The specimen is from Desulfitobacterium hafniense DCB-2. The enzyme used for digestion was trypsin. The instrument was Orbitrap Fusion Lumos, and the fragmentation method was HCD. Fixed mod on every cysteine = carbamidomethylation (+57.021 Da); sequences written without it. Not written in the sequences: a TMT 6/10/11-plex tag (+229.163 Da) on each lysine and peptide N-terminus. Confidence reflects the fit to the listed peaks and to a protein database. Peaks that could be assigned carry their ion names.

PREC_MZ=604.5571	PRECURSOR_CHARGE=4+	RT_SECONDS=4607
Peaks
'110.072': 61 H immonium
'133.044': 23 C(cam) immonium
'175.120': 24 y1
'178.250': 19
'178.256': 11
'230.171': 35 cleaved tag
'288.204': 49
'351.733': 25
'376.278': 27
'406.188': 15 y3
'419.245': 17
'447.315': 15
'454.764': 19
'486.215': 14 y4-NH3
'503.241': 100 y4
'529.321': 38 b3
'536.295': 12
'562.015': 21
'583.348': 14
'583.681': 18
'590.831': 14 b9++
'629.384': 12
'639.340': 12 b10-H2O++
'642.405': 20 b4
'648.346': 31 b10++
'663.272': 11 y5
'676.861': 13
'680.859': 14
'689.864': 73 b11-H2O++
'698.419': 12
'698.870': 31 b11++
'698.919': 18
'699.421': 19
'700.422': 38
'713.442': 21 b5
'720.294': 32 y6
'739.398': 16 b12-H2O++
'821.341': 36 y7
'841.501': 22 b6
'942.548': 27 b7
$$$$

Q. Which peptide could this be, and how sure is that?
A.
#1 IADIAQTHTDTVVTGCPACR: confident

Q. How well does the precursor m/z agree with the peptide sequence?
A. The mass error is +4.5 ppm, as the calculated m/z is 604.5544.

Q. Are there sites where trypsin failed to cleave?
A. Zero missed sites.

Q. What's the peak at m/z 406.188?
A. The ion at m/z 406.188 is y3, corresponding to the last 3 residues (ACR), charge 1+.

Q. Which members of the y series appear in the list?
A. y1, y3, y4, y5, y6 and y7.